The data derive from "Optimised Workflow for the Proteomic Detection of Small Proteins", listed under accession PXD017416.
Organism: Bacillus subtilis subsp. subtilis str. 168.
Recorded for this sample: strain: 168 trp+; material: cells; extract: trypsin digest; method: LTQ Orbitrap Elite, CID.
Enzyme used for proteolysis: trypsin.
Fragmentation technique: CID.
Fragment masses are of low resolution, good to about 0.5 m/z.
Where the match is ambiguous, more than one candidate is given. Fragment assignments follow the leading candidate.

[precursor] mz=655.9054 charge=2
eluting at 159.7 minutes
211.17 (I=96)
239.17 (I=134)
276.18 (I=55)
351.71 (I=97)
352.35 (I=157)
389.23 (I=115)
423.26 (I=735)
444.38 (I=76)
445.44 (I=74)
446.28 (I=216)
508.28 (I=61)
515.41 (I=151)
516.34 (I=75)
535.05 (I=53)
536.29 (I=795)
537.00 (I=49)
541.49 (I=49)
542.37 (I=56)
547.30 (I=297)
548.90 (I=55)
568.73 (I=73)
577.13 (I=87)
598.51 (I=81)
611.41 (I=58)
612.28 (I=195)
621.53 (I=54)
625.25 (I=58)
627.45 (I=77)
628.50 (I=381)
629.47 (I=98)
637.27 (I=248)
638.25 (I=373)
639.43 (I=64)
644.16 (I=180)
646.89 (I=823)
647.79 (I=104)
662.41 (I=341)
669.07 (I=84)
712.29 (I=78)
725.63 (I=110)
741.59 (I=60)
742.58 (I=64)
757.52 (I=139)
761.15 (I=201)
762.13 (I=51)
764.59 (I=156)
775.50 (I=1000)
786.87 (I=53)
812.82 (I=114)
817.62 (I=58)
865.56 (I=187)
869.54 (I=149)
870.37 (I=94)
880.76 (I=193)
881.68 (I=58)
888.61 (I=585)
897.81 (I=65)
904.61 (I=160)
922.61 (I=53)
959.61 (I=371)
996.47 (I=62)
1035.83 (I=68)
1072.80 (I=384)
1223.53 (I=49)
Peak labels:
276.18 y_2 +TR
389.23 y_3 +L
446.28 y_4 +G
547.30 y_5 +T
662.41 y_6 +D
775.50 y_7 +I
888.61 y_8 +L
959.61 y_9 +A
1072.80 y_10 +L
537.00 y_10²⁺
239.17 b_2 +(+26.02)-VL
352.35 b_3 +L
423.26 b_4 +A
536.29 b_5 +L
764.59 b_7 +ID
865.56 b_8 +T
922.61 b_9 +G
1035.83 b_10 +L
757.52 y_7-H2O
904.61 b_9-H2O
211.17 a_2
621.53 a_6
646.89 p-H2O²⁺
ID: (+26.02)-VLLALIDTGLTR
Match confidence: high
Error: -0.5 ppm
Share of listed intensity explained: 61%
Backbone bonds with an ion: 9 of 11
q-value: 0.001
From protein: Adenylosuccinate lyase (purB, P12047)
Taxon: Bacillus subtilis
Precursor neutral mass: 1309.796 Da
Residues whose order the peaks leave open: V1-L2, T11-R12